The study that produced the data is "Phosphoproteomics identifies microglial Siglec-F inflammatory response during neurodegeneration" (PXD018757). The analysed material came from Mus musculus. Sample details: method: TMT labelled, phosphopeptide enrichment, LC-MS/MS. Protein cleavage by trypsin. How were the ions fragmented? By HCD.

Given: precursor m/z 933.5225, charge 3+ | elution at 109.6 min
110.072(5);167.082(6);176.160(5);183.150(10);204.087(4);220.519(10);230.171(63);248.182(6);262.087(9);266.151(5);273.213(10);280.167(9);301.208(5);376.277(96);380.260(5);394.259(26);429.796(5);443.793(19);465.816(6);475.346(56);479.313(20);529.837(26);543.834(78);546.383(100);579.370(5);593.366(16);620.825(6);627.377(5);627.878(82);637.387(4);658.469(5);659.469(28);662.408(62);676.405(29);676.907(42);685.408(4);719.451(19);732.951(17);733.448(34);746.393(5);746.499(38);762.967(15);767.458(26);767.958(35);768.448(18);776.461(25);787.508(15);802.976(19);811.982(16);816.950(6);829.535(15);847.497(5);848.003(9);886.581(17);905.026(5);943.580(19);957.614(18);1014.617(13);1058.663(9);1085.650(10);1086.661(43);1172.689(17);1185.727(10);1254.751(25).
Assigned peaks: whole tag at 230.171, int NM(+15.99) at 262.087, a1 at 273.213, b1 at 301.208, y1 at 376.277, b3²⁺ at 394.259, b4²⁺ at 443.793, y2 at 475.346, b5²⁺ at 479.313, b6²⁺ at 543.834, y3 at 546.383, b7²⁺ at 593.366, b8-H3PO4²⁺ at 627.878, b2 at 658.469, y4 at 659.469, b9-H3PO4²⁺ at 676.405, b9-H3PO4²⁺+i at 676.907, b10-H3PO4²⁺ at 732.951, y5 at 746.499, b11-H3PO4²⁺ at 776.461, b3 at 787.508, b12-H3PO4²⁺ at 811.982, y6-CH4SO at 829.535, b13-H3PO4²⁺ at 847.497, b13-H3PO4²⁺+i at 848.003, b4 at 886.581, y7-CH4SO at 943.580, b5 at 957.614, y8-CH4SO at 1014.617, a6 at 1058.663, y9-CH4SO at 1085.650, b6 at 1086.661, y10-CH4SO at 1172.689, b7 at 1185.727, b8-H3PO4 at 1254.751
Best hit: (+229.16)-AK(+229.16)EVAEVS(+79.97)PLSAANM(+15.99)SIAVK(+229.16), 0.99
Formula: C111[13C]12H212N26[15N]3O39PS
Calculated monoisotopic mass: 2797.5269 Da
Precursor mass error: +6.7 ppm
Matched intensity: 73%
Bond coverage: 12 of 19
From protein: Voltage-dependent P/Q-type calcium channel subunit alpha-1A (Cacna1a, P97445)
Position in protein: 745-764